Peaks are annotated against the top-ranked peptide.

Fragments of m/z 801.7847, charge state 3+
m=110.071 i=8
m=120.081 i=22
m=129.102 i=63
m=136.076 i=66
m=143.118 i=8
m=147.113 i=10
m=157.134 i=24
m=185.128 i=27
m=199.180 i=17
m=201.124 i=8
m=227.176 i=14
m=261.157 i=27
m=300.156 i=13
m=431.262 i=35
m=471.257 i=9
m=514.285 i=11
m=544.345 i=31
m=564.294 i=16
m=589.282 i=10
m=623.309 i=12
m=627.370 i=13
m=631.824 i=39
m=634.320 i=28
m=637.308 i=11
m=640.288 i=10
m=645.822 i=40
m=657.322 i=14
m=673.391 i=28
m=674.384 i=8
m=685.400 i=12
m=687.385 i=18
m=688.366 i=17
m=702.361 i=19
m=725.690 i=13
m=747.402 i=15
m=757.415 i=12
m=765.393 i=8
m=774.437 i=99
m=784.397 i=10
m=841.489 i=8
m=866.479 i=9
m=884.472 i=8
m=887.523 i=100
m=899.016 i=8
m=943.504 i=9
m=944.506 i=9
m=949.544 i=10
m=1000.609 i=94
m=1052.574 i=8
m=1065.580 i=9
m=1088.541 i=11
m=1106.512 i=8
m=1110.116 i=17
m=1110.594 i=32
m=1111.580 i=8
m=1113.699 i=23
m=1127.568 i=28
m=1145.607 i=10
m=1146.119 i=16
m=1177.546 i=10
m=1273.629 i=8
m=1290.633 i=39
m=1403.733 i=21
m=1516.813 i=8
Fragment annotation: 887.523 y8 | 774.437 y7 | 1000.609 y9 | 136.076 Imm-Y | 129.102 y1-H2O | 645.822 b12++ | 1290.633 b12 | 431.262 y4 | 544.345 y5 | 673.391 y6 | 1127.568 b11 | 261.157 y2 | 185.128 b2 | 157.134 a2 | 1113.699 y10 | 1403.733 b13 | 702.361 b13++ | 199.180 int. II-CO | 1110.116 y20++ | 1146.119 y21++ 13C | 564.294 b11++ | 657.322 b7 | 227.176 int. II | 300.156 b3 | 757.415 y7-NH3 | 637.308 b12-NH3++ | 147.113 y1 | 640.288 b7-NH3 | 1145.607 y21++ | 866.479 b9-H2O | 471.257 int. KVDQ | 1273.629 b12-NH3 | 884.472 b9 | 1516.813 b14 | 1052.574 y19++
Peptide: IADNSGVKVDQYIIITELGINK
Estimated confidence: probable
Alternatives: none found
Molecular formula: C107H179N27O35 | Precursor error: +11.1 ppm | Matched intensity: 72% | Bonds covered: 15 of 21 | From protein: Uncharacterized protein (MMP0489, Q6LZY4)

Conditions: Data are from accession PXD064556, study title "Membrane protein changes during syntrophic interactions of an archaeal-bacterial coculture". The study covers Nitratidesulfovibrio vulgaris str. Hildenborough and Methanococcus maripaludis S2. The sample: treatment: monoculture; material: whole cells; medium: CCMA medium, anaerobic, 37 °C; time: stationary phase. The proteins were cleaved with trypsin. Note that the data were acquired on Orbitrap Exploris 480 with HCD fragmentation.